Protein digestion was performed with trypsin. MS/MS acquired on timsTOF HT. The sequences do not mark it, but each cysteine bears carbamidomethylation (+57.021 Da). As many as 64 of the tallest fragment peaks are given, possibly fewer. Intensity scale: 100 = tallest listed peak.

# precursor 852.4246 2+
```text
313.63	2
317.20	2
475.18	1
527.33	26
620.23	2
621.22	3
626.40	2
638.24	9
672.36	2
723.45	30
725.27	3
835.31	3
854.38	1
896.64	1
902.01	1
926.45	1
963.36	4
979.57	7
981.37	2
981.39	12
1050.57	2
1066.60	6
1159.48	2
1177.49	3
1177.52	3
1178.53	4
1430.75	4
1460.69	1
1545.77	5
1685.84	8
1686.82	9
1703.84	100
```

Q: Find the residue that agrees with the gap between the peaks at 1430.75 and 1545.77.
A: The peaks are 115.02 apart, matching aspartate (D) with residue mass 115.03.

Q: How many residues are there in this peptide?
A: It has 16 residues.

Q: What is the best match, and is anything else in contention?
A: SADSNYSQQPVPLAAR, secure, 99%

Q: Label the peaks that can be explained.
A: prec at 1703.84 | y7 at 723.45 | y5 at 527.33 | b9 at 981.39 | b6 at 638.24 | y9 at 979.57 | y10 at 1066.60 | y14 at 1545.77 | y13 at 1430.75 | b7 at 725.27 | b11 at 1177.52 | b8-H2O at 835.31 | b6-NH3 at 621.22 | y3 at 317.20 | b6-H2O at 620.23 | y12++ at 672.36 | y6 at 626.40 | b5 at 475.18

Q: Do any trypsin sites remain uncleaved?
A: No, none.

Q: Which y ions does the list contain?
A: y3, y5, y6, y7, y9, y10, y12, y13 and y14.

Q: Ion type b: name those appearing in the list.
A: b5, b6, b7, b9 and b11.

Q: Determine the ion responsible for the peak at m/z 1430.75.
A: m/z 1430.75 is due to y13, that is, the last 13 residues (SNYSQQPVPLAAR), charge 1+.